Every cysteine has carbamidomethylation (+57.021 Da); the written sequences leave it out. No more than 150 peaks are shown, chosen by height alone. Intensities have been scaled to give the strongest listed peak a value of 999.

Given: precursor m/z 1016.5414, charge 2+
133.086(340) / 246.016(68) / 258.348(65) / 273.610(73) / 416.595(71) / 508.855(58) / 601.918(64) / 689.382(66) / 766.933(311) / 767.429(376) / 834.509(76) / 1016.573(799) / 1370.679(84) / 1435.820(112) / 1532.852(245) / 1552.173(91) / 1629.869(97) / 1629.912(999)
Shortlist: {"DSLSPPPTQQFGVSLAFIK": 0.60}
Labelled peaks:
766.933: y14^2
767.429: y14^2 M+1
834.509: y8
1435.820: y13
1532.852: y14
1629.912: y15

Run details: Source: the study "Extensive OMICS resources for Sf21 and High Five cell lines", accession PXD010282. The study's record names Spodoptera frugiperda and Trichoplusia ni. Sample details: strain: High Five; material: cells; extract: tryptic peptides, high pH reversed-phase prefractionated; method: MaxQuant Andromeda peak list, HCD FTMS. Peptides were generated by digestion with trypsin. Multiply charged fragments may be listed at their singly charged m/z, since the data were charge-deconvoluted.